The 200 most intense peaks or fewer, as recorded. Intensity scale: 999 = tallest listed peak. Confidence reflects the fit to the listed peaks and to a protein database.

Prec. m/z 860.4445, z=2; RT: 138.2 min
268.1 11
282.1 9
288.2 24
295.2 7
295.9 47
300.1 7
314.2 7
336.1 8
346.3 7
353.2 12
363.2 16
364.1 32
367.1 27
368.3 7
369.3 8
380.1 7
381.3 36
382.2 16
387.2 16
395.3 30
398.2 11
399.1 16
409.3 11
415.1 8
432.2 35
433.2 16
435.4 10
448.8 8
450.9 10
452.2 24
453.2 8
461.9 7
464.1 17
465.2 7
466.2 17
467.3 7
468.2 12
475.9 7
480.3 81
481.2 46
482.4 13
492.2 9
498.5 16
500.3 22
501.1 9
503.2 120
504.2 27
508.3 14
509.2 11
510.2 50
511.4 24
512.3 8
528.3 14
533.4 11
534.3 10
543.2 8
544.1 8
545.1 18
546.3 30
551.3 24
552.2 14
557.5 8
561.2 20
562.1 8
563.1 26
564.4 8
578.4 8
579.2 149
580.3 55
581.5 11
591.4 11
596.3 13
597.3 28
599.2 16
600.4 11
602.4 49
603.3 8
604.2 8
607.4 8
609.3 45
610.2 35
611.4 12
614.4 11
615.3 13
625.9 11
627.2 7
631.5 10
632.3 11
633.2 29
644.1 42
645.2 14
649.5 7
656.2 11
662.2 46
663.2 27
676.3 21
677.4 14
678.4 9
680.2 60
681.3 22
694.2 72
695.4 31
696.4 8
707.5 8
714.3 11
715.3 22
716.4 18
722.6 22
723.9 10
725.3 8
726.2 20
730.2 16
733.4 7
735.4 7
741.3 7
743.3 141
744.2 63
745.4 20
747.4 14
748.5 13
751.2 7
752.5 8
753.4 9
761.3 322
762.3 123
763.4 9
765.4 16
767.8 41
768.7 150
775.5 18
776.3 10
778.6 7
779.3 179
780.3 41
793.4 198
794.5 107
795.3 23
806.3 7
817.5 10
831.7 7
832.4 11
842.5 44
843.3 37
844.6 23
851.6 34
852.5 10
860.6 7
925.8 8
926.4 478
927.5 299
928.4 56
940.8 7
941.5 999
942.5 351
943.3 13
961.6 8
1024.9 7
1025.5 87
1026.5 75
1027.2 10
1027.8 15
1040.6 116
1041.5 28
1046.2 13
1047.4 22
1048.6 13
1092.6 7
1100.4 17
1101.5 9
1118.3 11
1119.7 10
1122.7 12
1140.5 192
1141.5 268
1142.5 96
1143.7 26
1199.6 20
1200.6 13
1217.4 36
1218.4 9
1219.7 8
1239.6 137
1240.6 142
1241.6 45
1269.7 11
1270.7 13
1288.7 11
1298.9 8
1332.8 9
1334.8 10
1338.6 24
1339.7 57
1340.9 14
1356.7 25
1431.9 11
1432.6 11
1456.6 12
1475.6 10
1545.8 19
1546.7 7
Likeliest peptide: SEFSQTVPELVAWAR
Estimated probability: 99%
Competing matches: none
PTMs: none | Elemental formula: C78H118N20O24 | Calculated mass: 1718.8628 Da | Matched intensity: 42% | Protein: Chromosome partition protein MukF (mukF, Q8XDG2) | Protein positions: 2-16
Explained peaks: 364.1 -> b3, 432.2 -> y3, 503.2 -> y4, 504.2 -> y4+i, 551.3 -> a5, 579.2 -> b5, 580.3 -> b5+i, 662.2 -> b6-H2O, 680.2 -> b6, 681.3 -> b6+i, 715.3 -> y6, 743.3 -> y13-H2O(2+), 761.3 -> b7-H2O, 779.3 -> b7, 780.3 -> b7+i, 851.6 -> prec-H2O(2+), 941.5 -> y8, 942.5 -> y8+i, 1040.6 -> y9, 1041.5 -> y9+i, 1141.5 -> y10, 1142.5 -> y10+i, 1199.6 -> b11-H2O, 1200.6 -> b11-H2O+i, 1338.6 -> y12-H2O, 1339.7 -> y12-NH3, 1340.9 -> y12-NH3+i, 1356.7 -> y12

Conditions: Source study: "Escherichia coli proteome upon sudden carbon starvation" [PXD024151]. Organism: Escherichia coli. Experimental condition: material: cells. Digestion: trypsin. Instrument: LTQ Orbitrap Elite (fragmentation by CID). Expect fragment mass errors of up to 0.5 m/z.